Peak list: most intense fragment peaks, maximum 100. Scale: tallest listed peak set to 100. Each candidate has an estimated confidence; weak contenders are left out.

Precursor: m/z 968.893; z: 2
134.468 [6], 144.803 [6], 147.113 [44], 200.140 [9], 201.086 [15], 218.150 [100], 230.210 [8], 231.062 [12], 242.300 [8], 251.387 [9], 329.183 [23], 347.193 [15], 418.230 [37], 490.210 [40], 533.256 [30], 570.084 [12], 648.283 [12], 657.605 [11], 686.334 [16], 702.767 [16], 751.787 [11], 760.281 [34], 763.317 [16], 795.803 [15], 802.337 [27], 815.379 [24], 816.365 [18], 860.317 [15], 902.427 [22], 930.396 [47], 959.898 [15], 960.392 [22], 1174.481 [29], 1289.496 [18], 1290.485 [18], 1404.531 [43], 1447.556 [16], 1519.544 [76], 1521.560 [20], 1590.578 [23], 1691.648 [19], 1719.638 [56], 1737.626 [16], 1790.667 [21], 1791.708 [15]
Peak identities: y1 (147.113), y2-H2O (200.140), int AE (201.086), y2 (218.150), int DD (231.062), y3-H2O (329.183), y3 (347.193), y4 (418.230), b4 (490.210), y5 (533.256), y6 (648.283), b6 (686.334), b12^2+ (702.767), b13^2+ (760.281), y7 (763.317), b14^2+ (795.803), y14^2+ (802.337), b7 (815.379), b15^2+ (860.317), b8 (930.396), parent-H2O^2+ (959.898), parent-NH3^2+ (960.392), b10 (1174.481), b11 (1289.496), b12 (1404.531), y13 (1447.556), b13 (1519.544), b14 (1590.578), b15 (1719.638), b16 (1790.667)
Call: MSDRPVEDEDDDDAEAK
ID confidence: 0.99
Runners-up: n/a
Modifications: none; Formula: C75H117N21O37S; Explained intensity: 81%; Bonds covered: 12 of 16; Precursor neutral mass: 1935.771 Da

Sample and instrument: The runs appear to be proteomic (1 µg total) injections of what may be sand samples, possibly extracted with acetic acid. They fall into two groups (e1 and e2) with three runs each. Enzyme used for proteolysis: trypsin. The fragmentation method was HCD.